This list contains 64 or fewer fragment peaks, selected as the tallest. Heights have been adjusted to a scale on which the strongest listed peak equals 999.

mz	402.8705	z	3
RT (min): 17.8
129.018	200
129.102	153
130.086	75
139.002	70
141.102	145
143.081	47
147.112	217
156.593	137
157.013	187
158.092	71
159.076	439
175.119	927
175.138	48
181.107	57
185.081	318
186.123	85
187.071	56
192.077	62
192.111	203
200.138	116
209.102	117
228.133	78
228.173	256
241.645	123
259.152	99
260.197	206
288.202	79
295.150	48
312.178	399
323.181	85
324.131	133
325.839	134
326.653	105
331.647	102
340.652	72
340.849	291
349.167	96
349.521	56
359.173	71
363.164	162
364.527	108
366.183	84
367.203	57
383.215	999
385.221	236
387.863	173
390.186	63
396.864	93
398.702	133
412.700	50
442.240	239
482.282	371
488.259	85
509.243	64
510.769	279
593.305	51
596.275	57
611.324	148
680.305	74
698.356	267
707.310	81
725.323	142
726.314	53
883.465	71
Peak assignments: 175.119 (y1); 312.178 (y2); 156.593 (y2++); 383.215 (y3); 192.111 (y3++); 482.282 (y4); 241.645 (y4++); 611.324 (y5); 698.356 (y6); 883.465 (y7); 442.240 (y7++); 510.769 (y8++); 340.849 (y8+++); 364.527 (y9+++); 187.071 (b2); 324.131 (b3); 509.243 (b4); 596.275 (b5); 725.323 (b6); 363.164 (b6++); 412.700 (b7++); 158.092 (y1-NH3); 295.150 (y2-NH3); 366.183 (y3-NH3); 707.310 (b6-H2O); 159.076 (a2); 396.864 (p-H2O+++); 181.107 (internal AH-CO); 209.102 (internal AH); 323.181 (internal HK[Carbamidomethyl])
Sequences that fit:
1. DAHK[Carbamidomethyl]SEVAHR: very likely, 90%
Modified residues: carbamidomethylation on K4 | Chemical formula: C49H79N19O17 | Calculated monoisotopic mass: 1205.5901 Da | Precursor mass error: -0.4 ppm | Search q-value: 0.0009 | Protein: Albumin (ALB, P02768) | Observed mass: 1205.590 Da | Order not shown by the fragments: none

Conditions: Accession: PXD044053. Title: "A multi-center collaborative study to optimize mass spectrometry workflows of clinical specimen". The sample was obtained from Homo sapiens. Protein cleavage by trypsin. MS/MS fragmentation: HCD.